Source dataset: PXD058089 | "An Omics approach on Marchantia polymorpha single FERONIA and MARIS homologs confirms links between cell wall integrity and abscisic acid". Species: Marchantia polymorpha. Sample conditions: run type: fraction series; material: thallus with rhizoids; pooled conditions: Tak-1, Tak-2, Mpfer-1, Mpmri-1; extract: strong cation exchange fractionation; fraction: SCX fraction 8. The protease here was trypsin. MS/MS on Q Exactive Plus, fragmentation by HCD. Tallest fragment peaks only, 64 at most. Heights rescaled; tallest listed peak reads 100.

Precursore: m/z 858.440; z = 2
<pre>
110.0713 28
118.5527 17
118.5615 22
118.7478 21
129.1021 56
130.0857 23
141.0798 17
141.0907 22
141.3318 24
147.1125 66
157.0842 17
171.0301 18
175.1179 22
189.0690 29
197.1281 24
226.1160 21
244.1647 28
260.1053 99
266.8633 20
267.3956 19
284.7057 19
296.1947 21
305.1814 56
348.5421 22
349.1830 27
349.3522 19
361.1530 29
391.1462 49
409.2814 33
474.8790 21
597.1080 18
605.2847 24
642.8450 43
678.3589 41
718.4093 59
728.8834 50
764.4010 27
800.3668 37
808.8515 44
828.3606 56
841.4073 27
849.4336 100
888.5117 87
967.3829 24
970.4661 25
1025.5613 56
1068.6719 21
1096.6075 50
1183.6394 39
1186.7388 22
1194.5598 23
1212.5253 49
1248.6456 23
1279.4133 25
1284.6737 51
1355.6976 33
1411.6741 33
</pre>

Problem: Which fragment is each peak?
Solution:
147.1125 y1
305.1814 y3
718.4093 y8
888.5117 y10
1025.5613 y11
1096.6075 y12
1183.6394 y13
1284.6737 y14
642.8450 y14²⁺
678.3589 y15²⁺
728.8834 y16²⁺
764.4010 y17²⁺
189.0690 b2
260.1053 b3
361.1530 b4
828.3606 b9
1411.6741 b16
129.1021 y1-H2O
130.0857 y1-NH3
605.2847 b14-H2O²⁺
800.3668 a9
849.4336 parent-H2O²⁺
110.0713 Imm-H

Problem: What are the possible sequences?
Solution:
1. GMATATSAHGLGTAALSAK - near certain

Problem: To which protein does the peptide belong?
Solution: Plastidal glycolate/glycerate translocator 1, chloroplastic (AXG93_1335s1050, A0A176W6J8), residues 503 to 521.